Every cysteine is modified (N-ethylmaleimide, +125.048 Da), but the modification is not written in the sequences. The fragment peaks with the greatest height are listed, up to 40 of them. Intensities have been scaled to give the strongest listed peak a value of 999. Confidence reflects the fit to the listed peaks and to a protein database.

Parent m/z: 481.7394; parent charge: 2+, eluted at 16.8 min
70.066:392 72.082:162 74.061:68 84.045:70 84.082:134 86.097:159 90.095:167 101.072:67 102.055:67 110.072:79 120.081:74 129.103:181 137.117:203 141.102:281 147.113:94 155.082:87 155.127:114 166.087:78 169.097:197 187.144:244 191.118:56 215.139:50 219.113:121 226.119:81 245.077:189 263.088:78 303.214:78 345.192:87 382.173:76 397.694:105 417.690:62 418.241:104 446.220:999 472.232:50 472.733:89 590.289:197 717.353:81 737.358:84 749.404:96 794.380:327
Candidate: APGFGDN(deam)RK (0.99)
Modified residues: deamidation on N7
Chemical formula: C41H63N13O14
Error: +2.6 ppm
Share of listed intensity explained: 59%
Bond coverage: 7 of 8
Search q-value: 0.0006
Precursor neutral mass: 961.464 Da
Order not shown by the fragments: G5-D6
Assignments: {"y8++": 446.220, "immonium P": 70.066, "y7+": 794.380, "a2+": 141.102, "b2+": 169.097, "y5+": 590.289, "y1-H2O+": 129.103, "immonium K-NH3": 84.082, "y7++": 397.694, "y3+": 418.241, "y1+": 147.113, "prec-H2O++": 472.733, "internal-PG": 155.082, "y6+": 737.358, "b3+": 226.119, "y2+": 303.214, "immonium F": 120.081}

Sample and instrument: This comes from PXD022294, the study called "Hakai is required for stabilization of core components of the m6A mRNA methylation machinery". Origin (species): Drosophila melanogaster. Sample conditions: strain: S2R+; material: cells; silac mix: Hakai knockdown (heavy) vs lacZ control knockdown (light), forward. The digest was prepared with trypsin. Instrument: Q Exactive Plus, HCD.